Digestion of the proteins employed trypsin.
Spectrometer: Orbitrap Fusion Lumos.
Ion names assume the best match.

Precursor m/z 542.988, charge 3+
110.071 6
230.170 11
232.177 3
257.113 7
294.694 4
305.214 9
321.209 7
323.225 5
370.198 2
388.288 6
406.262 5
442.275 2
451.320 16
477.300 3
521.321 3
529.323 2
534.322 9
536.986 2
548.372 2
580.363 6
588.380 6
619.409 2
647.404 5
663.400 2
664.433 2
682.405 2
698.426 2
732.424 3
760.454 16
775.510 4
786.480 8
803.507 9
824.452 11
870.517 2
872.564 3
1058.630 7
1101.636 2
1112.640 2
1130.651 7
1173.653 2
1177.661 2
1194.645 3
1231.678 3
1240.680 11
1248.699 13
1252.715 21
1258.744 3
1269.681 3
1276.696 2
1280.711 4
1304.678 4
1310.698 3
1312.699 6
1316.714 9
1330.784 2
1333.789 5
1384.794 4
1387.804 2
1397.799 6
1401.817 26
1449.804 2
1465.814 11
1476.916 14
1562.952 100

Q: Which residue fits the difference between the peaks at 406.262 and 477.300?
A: The residue mass of alanine (A) is 71.037, which matches the gap of 71.038.

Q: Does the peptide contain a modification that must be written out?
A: Yes, a TMTpro tag on the N-terminus, oxidation on M7 and a TMTpro tag on K9.

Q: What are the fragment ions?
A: 305.21 is whole tag, 406.26 is b1, 442.28 is b6-17^2, 451.32 is y1, 477.30 is b2, 534.32 is b3, 536.99 is precursor-18^3, 580.36 is y2, 619.41 is a4, 647.40 is b4, 663.40 is y3-64, 760.45 is y4-64, 775.51 is a5, 786.48 is b5-17, 803.51 is b5, 824.45 is y4, 1112.64 is b8-64

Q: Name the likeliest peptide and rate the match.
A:
  (tmtpro)-TAGLRPM(ox)EK(tmtpro)	0.99

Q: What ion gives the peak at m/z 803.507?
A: The ion observed at m/z 803.507 is b5. It represents the first 5 residues (TAGLR), charge 1+.

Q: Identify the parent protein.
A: Glycylpeptide N-tetradecanoyltransferase 1 (Nmt1, O70310), residues 335 to 343.